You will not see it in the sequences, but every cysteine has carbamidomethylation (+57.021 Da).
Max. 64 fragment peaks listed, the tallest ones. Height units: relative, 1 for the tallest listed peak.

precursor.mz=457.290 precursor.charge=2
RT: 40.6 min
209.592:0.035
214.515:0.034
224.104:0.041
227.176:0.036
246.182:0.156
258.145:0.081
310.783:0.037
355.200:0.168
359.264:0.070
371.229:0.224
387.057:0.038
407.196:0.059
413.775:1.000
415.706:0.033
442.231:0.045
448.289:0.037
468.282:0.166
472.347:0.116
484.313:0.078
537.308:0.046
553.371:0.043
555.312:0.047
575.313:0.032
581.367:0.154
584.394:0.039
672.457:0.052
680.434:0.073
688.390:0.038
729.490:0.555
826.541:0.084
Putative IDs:
1. SPGK[+72.0211]LLVK (high)
Modified residues: lactylation on K4
Formula: C42H76N10O12
Intensity explained: 89%
Protein: Methyl-CpG-binding protein 2 (MECP2, P51608)
Protein positions: 216-223
Neutral mass: 912.565 Da
Order not shown by the fragments: V7-K8
Fragment annotation: 246.182 [y2]; 359.264 [y3]; 472.347 [y4]; 672.457 [y5]; 729.490 [y6]; 826.541 [y7]; 413.775 [y7++]; 442.231 [b4]; 555.312 [b5]; 224.104 [b3-H2O]; 537.308 [b5-H2O]; 448.289 [precursor-H2O++]; 227.176 [internal LL]; 258.145 [internal GK[+72.0211]]; 355.200 [internal PGK[+72.0211]]; 371.229 [internal GK[+72.0211]L]; 468.282 [internal PGK[+72.0211]L]; 484.313 [internal GK[+72.0211]LL]; 581.367 [internal PGK[+72.0211]LL]; 680.434 [internal PGK[+72.0211]LLV]

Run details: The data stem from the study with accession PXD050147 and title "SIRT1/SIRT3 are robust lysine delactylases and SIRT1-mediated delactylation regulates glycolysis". The sample was taken from Homo sapiens. Sample details: strain: HepG2; material: cells; health: hepatoblastoma; genotype: wild type; extract: lysine lactylation peptide enrichment (pan anti-Kla). The protease here was trypsin. Spectra from Q Exactive HF, fragmentation method HCD.